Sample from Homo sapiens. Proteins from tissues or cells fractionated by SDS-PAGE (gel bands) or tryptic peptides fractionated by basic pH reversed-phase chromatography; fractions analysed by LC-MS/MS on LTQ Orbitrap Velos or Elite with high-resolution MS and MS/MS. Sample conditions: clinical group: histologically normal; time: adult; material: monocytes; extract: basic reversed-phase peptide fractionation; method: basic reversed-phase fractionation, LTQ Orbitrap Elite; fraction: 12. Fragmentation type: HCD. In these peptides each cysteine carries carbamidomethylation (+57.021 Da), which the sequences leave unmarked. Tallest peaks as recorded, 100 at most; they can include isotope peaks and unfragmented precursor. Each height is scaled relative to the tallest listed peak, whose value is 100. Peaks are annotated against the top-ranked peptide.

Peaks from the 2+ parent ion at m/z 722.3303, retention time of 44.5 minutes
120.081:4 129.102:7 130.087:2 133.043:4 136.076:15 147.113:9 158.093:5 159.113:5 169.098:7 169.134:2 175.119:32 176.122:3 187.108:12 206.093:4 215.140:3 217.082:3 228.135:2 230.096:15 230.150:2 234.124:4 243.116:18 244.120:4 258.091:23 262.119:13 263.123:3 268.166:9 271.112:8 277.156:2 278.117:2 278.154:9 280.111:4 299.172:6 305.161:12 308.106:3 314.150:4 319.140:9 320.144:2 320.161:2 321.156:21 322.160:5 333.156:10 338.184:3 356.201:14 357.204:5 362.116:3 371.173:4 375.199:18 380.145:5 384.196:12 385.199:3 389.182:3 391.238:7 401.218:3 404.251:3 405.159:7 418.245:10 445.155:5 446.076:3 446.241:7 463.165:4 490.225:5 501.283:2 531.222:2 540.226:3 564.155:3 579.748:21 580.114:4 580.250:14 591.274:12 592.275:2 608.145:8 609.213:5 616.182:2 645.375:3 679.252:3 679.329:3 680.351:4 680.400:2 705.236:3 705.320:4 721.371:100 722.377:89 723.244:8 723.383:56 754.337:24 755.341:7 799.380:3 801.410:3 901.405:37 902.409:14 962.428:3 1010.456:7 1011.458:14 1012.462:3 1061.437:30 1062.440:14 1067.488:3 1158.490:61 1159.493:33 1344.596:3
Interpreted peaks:
* 175.119 = y1+
* 375.199 = y3+
* 490.225 = y4+
* 591.274 = y5+
* 754.337 = y6+
* 901.405 = y7+
* 1061.437 = y8+
* 531.222 = y8++
* 1158.490 = y9+
* 579.748 = y9++
* 1344.596 = y11+
* 187.108 = b2+
* 158.093 = y1-NH3+
* 169.098 = b2-H2O+
* 268.166 = b3-H2O+
* 159.113 = a2+
* 217.082 = internal TD
* 230.096 = internal PC-CO
* 258.091 = internal PC
* 280.111 = internal CF-CO
* 308.106 = internal CF
* 380.145 = internal YTD
* 405.159 = internal PCF
* 120.081 = imm. F
* 133.043 = imm. C(cam)
* 136.076 = imm. Y
* 176.122 = y1+ isotope
* 580.250 = y9++ isotope
* 592.275 = y5+ isotope
* 755.341 = y6+ isotope
* 902.409 = y7+ isotope
* 1062.440 = y8+ isotope
* 1159.493 = y9+ isotope
Candidate: VSVPCFYTDAER
Reliability: confident, 99%
Mods: only the fixed ones | Chemical formula: C63H94N16O21S | Theoretical neutral mass: 1442.6500 Da | Share of listed intensity explained: 43% | Protein: Heat shock 70 kDa protein 4 (HSPA4, P34932) | Organism: Homo sapiens